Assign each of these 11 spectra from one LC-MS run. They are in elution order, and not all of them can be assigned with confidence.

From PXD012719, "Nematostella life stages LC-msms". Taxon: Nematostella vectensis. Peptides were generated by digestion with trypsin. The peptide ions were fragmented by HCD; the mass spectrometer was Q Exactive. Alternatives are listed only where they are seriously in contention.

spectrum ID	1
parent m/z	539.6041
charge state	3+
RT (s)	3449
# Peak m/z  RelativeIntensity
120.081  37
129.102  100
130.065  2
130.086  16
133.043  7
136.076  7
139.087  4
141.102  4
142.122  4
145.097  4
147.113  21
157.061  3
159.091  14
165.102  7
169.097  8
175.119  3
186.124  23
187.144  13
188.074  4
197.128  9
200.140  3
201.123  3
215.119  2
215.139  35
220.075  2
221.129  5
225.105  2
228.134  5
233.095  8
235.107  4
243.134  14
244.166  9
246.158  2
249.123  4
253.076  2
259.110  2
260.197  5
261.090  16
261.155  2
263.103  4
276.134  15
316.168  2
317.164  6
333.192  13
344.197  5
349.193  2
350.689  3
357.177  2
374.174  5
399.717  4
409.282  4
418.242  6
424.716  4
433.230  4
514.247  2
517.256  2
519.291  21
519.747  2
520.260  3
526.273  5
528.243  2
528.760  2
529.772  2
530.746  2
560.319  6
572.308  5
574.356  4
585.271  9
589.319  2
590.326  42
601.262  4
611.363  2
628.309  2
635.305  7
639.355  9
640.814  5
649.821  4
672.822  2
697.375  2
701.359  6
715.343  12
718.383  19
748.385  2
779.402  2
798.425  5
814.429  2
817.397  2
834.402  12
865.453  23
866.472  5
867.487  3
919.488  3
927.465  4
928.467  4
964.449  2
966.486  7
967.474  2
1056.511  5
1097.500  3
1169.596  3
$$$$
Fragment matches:
147.11 → y1
333.19 → y2
560.32 → y4
697.38 → y5
349.19 → y5(2+)
798.43 → y6
399.72 → y6(2+)
927.47 → y7
1056.51 → y8
528.76 → y8(2+)
1169.60 → y9
649.82 → y10(2+)
715.34 → y11(2+)
186.12 → b2
317.16 → b3
528.24 → b9(2+)
585.27 → b10(2+)
129.10 → y1-H2O
130.09 → y1-NH3
316.17 → y2-NH3
640.81 → y10-H2O(2+)
169.10 → b2-NH3
374.17 → internal-MEL
159.09 → imm. W
928.47 → y7 iso1
Call: GKMELEETHNIWK isolated at M+2 (prob. 0.99)
Modifications: none
Calculated monoisotopic mass: 1613.7872 Da
Protein's organism: Nematostella vectensis

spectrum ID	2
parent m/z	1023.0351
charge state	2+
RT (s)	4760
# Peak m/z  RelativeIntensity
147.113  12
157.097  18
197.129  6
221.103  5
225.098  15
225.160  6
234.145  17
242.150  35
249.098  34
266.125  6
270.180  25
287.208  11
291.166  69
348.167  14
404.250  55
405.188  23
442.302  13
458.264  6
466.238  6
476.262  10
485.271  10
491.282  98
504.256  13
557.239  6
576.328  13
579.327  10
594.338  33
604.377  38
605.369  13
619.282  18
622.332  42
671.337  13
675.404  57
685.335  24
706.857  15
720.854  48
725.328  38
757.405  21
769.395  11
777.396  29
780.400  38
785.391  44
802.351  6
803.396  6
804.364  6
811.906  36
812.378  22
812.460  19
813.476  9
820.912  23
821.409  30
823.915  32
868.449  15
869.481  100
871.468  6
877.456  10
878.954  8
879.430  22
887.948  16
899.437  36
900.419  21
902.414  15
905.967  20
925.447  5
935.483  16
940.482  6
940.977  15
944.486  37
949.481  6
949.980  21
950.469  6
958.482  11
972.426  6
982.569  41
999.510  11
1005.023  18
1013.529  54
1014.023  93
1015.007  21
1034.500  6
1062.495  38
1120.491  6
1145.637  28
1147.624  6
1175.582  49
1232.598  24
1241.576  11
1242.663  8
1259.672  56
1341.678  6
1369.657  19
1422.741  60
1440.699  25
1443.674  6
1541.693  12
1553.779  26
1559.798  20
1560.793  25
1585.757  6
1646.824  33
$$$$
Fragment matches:
147.11 → y1
234.15 → y2
291.17 → y3
404.25 → y4
491.28 → y5
675.40 → y7
812.46 → y8
869.48 → y9
982.57 → y10
1145.64 → y11
1259.67 → y12
1422.74 → y13
1559.80 → y14
780.40 → y14(2+)
1646.82 → y15
823.92 → y15(2+)
887.95 → y16(2+)
944.49 → y17(2+)
157.10 → b2
270.18 → b3
485.27 → b5
622.33 → b6
785.39 → b7
899.44 → b8
1062.50 → b9
1175.58 → b10
1232.60 → b11
1369.66 → b12
685.34 → b12(2+)
1440.70 → b13
720.85 → b13(2+)
1553.78 → b14
777.40 → b14(2+)
820.91 → b15(2+)
877.46 → b16(2+)
905.97 → b17(2+)
949.48 → b18(2+)
879.43 → y16-NH3(2+)
935.48 → y17-H2O(2+)
811.91 → b15-H2O(2+)
868.45 → b16-H2O(2+)
940.48 → b18-H2O(2+)
940.98 → b18-NH3(2+)
594.34 → a6
1034.50 → a9
1341.68 → a12
1013.53 → p-H2O(2+)
1014.02 → p-NH3(2+)
225.10 → internal-SH
242.15 → internal-LQ
266.13 → internal-GHA
466.24 → internal-LQSH
821.41 → b15(2+) iso1
949.98 → b18(2+) iso1
1560.79 → y14 iso1
Call: GVLQSHYNYIGHALSLGSK isolated at M+1 (prob. 0.99)
Modifications: none
Calculated monoisotopic mass: 2043.0538 Da

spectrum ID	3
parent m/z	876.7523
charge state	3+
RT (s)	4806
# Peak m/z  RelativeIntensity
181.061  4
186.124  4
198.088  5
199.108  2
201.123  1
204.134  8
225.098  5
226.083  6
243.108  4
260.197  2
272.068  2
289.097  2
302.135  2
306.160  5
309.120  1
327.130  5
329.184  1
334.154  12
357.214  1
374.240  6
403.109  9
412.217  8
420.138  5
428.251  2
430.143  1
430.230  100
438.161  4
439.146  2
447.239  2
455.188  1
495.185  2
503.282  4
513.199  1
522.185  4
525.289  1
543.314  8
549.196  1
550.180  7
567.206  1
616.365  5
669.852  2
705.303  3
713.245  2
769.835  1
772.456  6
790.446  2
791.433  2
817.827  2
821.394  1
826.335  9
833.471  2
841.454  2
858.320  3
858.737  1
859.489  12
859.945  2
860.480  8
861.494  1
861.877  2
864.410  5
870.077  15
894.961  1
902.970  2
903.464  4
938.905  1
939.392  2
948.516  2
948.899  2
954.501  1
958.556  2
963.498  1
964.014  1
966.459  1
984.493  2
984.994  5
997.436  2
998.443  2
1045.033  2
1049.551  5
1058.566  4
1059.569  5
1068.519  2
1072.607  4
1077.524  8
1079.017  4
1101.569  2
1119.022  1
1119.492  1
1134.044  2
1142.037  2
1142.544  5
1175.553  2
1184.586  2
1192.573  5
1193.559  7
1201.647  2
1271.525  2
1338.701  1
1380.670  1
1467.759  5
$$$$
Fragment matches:
260.20 → y2
374.24 → y3
503.28 → y4
616.37 → y5
772.46 → y7
859.49 → y8
958.56 → y9
1072.61 → y10
1201.65 → y11
1338.70 → y12
669.85 → y12(2+)
902.97 → y16(2+)
984.49 → y17(2+)
1077.52 → y19(2+)
1142.04 → y20(2+)
1192.57 → y21(2+)
243.11 → b2
357.21 → y3-NH3
1068.52 → y19-H2O(2+)
225.10 → b2-H2O
226.08 → b2-NH3
327.13 → b3-NH3
455.19 → b4-H2O
513.20 → b5-NH3
1271.53 → b11-NH3
826.34 → b14-NH3(2+)
997.44 → b18-NH3(2+)
870.08 → p-H2O(3+)
903.46 → y16(2+) iso1
984.99 → y17(2+) iso1
1142.54 → y20(2+) iso1
Call: QNTEGEYSHLEHENVSGVIENLK isolated at M+2 (prob. 0.99)
Modifications: none
Calculated monoisotopic mass: 2625.2307 Da
Protein's organism: Nematostella vectensis

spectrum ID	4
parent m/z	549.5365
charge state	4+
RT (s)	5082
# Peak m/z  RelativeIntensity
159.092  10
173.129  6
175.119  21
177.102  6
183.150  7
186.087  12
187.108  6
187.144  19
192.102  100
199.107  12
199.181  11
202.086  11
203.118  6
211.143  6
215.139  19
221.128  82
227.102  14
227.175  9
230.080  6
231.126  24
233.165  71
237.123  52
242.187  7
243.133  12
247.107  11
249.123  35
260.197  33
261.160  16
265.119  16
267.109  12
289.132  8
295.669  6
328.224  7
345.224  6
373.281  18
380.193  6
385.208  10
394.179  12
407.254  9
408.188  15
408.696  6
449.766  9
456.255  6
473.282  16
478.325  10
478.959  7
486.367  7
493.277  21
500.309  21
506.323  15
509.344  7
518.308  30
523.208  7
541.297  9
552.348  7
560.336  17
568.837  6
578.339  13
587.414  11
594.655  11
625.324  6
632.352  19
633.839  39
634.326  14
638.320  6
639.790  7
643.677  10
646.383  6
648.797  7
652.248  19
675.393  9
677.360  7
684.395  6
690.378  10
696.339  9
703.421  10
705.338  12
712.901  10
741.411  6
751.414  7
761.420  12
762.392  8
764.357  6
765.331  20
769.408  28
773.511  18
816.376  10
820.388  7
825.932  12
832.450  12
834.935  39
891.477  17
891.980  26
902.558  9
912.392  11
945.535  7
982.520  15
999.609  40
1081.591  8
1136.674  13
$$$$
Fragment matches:
260.20 → y2
373.28 → y3
187.14 → y3(2+)
486.37 → y4
587.41 → y5
773.51 → y7
902.56 → y8
999.61 → y9
500.31 → y9(2+)
1136.67 → y10
568.84 → y10(2+)
712.90 → y12(2+)
834.94 → y14(2+)
891.48 → y15(2+)
594.66 → y15(3+)
643.68 → y16(3+)
677.36 → y17(3+)
265.12 → b2
242.19 → y2-H2O
825.93 → y14-H2O(2+)
247.11 → b2-H2O
394.18 → b3-H2O
237.12 → a2
328.22 → internal-TIL
891.98 → y15(2+) iso1
Call: YTFIEDC[Carbamidomethyl]KHPESVTILIK isolated at M+2 (prob. 0.99)
Modifications: carbamidomethylation on C7
Calculated monoisotopic mass: 2192.1187 Da
Protein's organism: Nematostella vectensis

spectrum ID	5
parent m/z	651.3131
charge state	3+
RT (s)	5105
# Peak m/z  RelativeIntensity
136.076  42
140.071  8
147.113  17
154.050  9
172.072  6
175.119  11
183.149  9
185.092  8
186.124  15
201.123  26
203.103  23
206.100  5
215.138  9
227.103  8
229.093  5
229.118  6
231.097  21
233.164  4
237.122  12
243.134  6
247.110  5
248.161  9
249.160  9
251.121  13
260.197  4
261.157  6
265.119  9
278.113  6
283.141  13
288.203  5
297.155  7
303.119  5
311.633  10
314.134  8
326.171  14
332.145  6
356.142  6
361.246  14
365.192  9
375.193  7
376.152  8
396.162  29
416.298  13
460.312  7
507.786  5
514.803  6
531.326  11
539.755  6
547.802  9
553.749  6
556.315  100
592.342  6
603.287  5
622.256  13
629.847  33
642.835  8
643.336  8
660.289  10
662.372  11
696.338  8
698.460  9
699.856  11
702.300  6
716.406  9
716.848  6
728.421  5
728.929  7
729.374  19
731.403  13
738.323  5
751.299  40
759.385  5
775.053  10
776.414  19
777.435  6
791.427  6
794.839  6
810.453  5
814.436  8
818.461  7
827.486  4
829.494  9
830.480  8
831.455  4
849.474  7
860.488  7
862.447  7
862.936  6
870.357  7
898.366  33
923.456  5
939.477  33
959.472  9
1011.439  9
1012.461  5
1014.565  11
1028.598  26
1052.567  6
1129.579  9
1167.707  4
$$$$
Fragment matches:
147.11 → y1
248.16 → y2
361.25 → y3
460.31 → y4
662.37 → y6
776.41 → y7
939.48 → y8
1052.57 → y9
396.16 → b4
247.11 → b5(2+)
622.26 → b6
311.63 → b6(2+)
751.30 → b7
376.15 → b7(2+)
898.37 → b8
1011.44 → b9
759.39 → y7-NH3
303.12 → b6-NH3(2+)
356.14 → internal-PEE
136.08 → imm. Y
Call: HGSNPEEFIYNSDVLTK isolated at M+2 (prob. 0.99)
Modifications: none
Calculated monoisotopic mass: 1948.9167 Da
Protein's organism: Nematostella vectensis

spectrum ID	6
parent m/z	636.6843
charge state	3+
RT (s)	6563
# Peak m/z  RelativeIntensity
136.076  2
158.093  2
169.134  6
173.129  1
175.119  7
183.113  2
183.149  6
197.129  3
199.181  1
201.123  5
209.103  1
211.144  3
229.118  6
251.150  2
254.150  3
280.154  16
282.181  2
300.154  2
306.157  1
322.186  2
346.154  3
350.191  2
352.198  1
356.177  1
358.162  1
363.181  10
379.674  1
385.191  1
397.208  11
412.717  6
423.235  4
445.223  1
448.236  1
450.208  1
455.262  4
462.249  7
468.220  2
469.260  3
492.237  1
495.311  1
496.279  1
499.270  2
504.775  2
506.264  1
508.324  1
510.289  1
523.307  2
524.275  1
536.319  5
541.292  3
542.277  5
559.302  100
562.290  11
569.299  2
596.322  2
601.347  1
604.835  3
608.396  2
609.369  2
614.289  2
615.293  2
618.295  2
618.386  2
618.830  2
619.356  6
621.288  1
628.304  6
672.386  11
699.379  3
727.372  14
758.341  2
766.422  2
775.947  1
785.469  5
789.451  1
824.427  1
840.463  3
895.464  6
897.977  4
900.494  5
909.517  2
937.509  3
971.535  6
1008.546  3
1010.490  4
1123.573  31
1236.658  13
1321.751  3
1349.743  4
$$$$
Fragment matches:
175.12 → y1
306.16 → y2
363.18 → y3
462.25 → y4
559.30 → y5
280.15 → y5(2+)
672.39 → y6
785.47 → y7
900.49 → y8
971.54 → y9
775.95 → y14(2+)
840.46 → y15(2+)
897.98 → y16(2+)
229.12 → b2
358.16 → b3
628.30 → b5
727.37 → b6
824.43 → b7
412.72 → b7(2+)
937.51 → b8
469.26 → b8(2+)
1008.55 → b9
504.78 → b9(2+)
1123.57 → b10
562.29 → b10(2+)
1236.66 → b11
618.83 → b11(2+)
1349.74 → b12
158.09 → y1-NH3
346.15 → y3-NH3
445.22 → y4-NH3
542.28 → y5-NH3
201.12 → a2
699.38 → a6
909.52 → a8
1321.75 → a12
169.13 → internal-VP-CO
183.15 → internal-PI-CO
197.13 → internal-VP
211.14 → internal-PI
254.15 → internal-PVG
282.18 → internal-PIA
300.15 → internal-IAD
385.19 → internal-PVGM
397.21 → internal-PIAD
510.29 → internal-PIADL
Call: IDENRVPIADLIPVGMR (prob. 0.75)

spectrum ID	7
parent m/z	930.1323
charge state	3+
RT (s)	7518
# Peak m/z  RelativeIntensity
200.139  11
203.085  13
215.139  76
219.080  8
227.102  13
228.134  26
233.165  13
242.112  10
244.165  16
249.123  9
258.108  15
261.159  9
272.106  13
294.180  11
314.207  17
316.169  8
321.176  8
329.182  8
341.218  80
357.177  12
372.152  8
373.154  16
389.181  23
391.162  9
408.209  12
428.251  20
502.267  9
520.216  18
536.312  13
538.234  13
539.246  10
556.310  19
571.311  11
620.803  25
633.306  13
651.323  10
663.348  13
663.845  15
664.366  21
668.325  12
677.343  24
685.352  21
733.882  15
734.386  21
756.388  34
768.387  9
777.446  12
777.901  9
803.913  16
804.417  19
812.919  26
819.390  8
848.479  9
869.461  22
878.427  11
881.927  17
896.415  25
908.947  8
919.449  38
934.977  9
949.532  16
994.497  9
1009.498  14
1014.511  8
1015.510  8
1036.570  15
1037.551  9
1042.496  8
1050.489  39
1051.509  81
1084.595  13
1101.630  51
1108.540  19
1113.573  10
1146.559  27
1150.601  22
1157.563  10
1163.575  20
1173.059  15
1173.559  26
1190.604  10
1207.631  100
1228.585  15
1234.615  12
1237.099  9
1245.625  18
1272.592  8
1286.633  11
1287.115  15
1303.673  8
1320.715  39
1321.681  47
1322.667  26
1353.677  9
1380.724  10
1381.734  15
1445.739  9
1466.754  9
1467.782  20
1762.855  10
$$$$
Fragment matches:
244.17 → y2
341.22 → y3
428.25 → y4
556.31 → y6
685.35 → y7
756.39 → y8
919.45 → y9
1050.49 → y10
1163.58 → y11
1234.62 → y12
200.14 → b2
329.18 → b3
620.80 → b11(2+)
1353.68 → b12
677.34 → b12(2+)
1466.75 → b13
733.88 → b13(2+)
812.92 → b15(2+)
869.46 → b16(2+)
934.98 → b17(2+)
668.33 → y7-NH3
1146.56 → y11-NH3
994.50 → b9-NH3
1108.54 → b10-NH3
768.39 → b14-H2O(2+)
803.91 → b15-H2O(2+)
258.11 → internal-AEG
314.21 → internal-LIS
316.17 → internal-ALM
734.39 → b13(2+) iso1
804.42 → b15-H2O(2+) iso1
Call: AKEFLDLGHNDLISALMYAEGASPPK isolated at M+1 (prob. 0.90)
Modifications: none
Calculated monoisotopic mass: 2786.3949 Da
Protein's organism: Nematostella vectensis

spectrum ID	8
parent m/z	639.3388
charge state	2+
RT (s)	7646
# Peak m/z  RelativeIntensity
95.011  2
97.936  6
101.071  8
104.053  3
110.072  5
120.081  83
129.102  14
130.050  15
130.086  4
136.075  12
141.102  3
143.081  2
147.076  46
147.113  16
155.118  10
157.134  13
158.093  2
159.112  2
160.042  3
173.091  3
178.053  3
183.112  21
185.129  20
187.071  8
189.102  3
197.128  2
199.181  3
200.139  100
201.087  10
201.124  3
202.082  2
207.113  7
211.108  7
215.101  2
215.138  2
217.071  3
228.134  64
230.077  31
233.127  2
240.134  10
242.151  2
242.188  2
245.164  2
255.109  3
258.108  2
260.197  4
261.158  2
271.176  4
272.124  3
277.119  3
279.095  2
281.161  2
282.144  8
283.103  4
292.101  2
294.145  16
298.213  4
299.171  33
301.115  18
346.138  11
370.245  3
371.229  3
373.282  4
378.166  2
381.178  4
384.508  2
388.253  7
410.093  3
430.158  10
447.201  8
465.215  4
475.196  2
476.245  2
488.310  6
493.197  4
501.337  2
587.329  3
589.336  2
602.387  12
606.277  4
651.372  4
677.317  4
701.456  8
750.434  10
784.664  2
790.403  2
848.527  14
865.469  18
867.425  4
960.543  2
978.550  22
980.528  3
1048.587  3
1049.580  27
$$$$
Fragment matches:
147.11 → y1
260.20 → y2
388.25 → y3
501.34 → y4
602.39 → y5
701.46 → y6
848.53 → y7
230.08 → b2
301.12 → b3
430.16 → b4
129.10 → y1-H2O
130.09 → y1-NH3
242.19 → y2-H2O
370.25 → y3-H2O
371.23 → y3-NH3
960.54 → y8-NH3
283.10 → b3-H2O
202.08 → a2
272.12 → internal-AAE
101.07 → imm. Q
120.08 → imm. F
Call: [Carbamyl]-DAAEFVTIQLK (prob. 0.85)
Modifications: carbamylation on the N-terminus
Calculated monoisotopic mass: 1276.6663 Da
Protein's organism: Nematostella vectensis

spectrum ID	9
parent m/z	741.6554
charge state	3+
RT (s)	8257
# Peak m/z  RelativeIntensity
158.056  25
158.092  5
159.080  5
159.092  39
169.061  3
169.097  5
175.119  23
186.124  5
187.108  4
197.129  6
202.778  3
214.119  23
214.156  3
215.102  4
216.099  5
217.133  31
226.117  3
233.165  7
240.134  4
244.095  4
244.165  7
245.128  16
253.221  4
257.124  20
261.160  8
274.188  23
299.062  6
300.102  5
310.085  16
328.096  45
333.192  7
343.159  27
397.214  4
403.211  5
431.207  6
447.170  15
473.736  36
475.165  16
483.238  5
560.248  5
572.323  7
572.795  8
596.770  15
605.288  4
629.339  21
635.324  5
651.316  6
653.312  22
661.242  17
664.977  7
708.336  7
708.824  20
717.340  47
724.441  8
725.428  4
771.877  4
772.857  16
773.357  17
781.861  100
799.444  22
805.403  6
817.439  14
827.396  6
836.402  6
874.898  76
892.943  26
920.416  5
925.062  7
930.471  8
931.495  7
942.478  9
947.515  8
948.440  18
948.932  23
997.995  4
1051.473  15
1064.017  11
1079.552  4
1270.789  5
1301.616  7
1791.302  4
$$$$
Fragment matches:
175.12 → y1
473.74 → y8(2+)
596.77 → y10(2+)
653.31 → y11(2+)
717.34 → y12(2+)
781.86 → y13(2+)
874.90 → y14(2+)
948.44 → y15(2+)
664.98 → y16(3+)
328.10 → b3
475.17 → b4
661.24 → b5
158.09 → y1-NH3
708.34 → y12-H2O(2+)
708.82 → y12-NH3(2+)
772.86 → y13-H2O(2+)
773.36 → y13-NH3(2+)
310.09 → b3-H2O
300.10 → a3
447.17 → a4
217.13 → internal-PF-CO
245.13 → internal-PF
257.12 → internal-QQ
431.21 → internal-PFW
560.25 → internal-PFWE
159.09 → imm. W
Call: C[Pyro-carbamidomethyl]SPFWEQLMDC[Carbamidomethyl]AQQAGRR (prob. 0.40)

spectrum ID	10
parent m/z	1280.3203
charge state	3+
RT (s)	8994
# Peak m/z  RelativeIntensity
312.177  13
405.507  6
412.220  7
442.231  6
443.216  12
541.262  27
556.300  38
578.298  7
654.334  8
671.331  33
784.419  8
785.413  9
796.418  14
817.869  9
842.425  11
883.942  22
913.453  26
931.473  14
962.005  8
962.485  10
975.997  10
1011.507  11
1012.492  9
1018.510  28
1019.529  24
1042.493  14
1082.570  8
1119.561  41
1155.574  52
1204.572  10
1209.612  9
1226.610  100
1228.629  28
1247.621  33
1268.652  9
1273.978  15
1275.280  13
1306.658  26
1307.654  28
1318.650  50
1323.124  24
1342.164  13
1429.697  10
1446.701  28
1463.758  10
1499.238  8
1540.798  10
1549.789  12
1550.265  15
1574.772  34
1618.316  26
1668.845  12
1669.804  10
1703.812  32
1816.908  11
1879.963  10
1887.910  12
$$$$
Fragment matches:
312.18 → y2
443.22 → y3
556.30 → y4
671.33 → y5
784.42 → y6
931.47 → y7
1018.51 → y8
1119.56 → y9
1247.62 → y10
1318.65 → y11
1446.70 → y12
1574.77 → y13
1703.81 → y14
1816.91 → y15
1887.91 → y16
1306.66 → y23(2+)
1342.16 → y24(2+)
842.43 → b8
913.45 → b9
1042.49 → b10
1155.57 → b11
578.30 → b11(2+)
1226.61 → b12
883.94 → b17(2+)
1879.96 → b18
976.00 → b19(2+)
1011.51 → b20(2+)
1429.70 → y12-NH3
1273.98 → p-H2O(3+)
412.22 → internal-PSVQ
442.23 → internal-QELA
541.26 → internal-PSVQE
Call: GAVFQTHTAELAPSVQELAALEQQAQTSFIDLMHR isolated at M+1 (prob. 0.99)
Modifications: none
Calculated monoisotopic mass: 3836.9156 Da
Protein's organism: Nematostella vectensis

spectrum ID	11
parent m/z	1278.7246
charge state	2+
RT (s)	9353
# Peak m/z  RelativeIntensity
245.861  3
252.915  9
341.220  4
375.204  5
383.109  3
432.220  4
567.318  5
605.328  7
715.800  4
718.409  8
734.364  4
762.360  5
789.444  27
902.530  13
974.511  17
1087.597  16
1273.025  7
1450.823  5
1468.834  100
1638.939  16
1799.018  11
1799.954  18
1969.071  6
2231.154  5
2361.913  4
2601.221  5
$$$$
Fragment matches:
605.33 → y6
718.41 → y7
789.44 → y8
902.53 → y9
1468.83 → y14
1638.94 → y16
1969.07 → y19
974.51 → b10
1087.60 → b11
1450.82 → y14-H2O
341.22 → internal-NLI
375.20 → internal-GFGL
Call: LLVGGFGLC[Carbamidomethyl]GIPENLIIALNTSGVK isolated at M+1 (prob. 0.90)
Modifications: carbamidomethylation on C9
Calculated monoisotopic mass: 2554.4193 Da
Protein's organism: Nematostella vectensis